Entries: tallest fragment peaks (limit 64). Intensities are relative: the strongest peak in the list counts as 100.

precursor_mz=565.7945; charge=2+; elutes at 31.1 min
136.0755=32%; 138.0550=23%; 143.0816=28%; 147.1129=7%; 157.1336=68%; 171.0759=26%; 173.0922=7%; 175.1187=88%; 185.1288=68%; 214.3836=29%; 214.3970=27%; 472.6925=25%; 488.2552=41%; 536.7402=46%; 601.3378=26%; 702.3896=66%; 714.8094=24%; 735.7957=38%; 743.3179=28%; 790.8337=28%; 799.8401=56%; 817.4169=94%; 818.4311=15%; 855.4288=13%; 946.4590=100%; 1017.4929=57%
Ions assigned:
  175.12 y1 +R
  488.26 y4 +NQA
  601.34 y5 +L
  702.39 y6 +T
  817.42 y7 +D
  946.46 y8 +E
  1017.49 y9 +A
  185.13 b2 +LA
  157.13 a2
Best match: LAEDTLNQAR, 0.99
Mods: none | Molecular formula: C46H79N15O18 | Mass error: +1.5 ppm | Share of listed intensity explained: 57% | Bonds covered: 7 of 9 | Neutral mass: 1129.574 Da | Residues the ladder does not order: N7-A9

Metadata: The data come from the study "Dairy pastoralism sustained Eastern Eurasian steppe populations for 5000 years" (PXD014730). Sample details: organism: Homo sapiens (ancient); material: dental calculus; extract: demineralized, SP3 protein extraction. Protease for the digest: trypsin. Instrument: Q Exactive.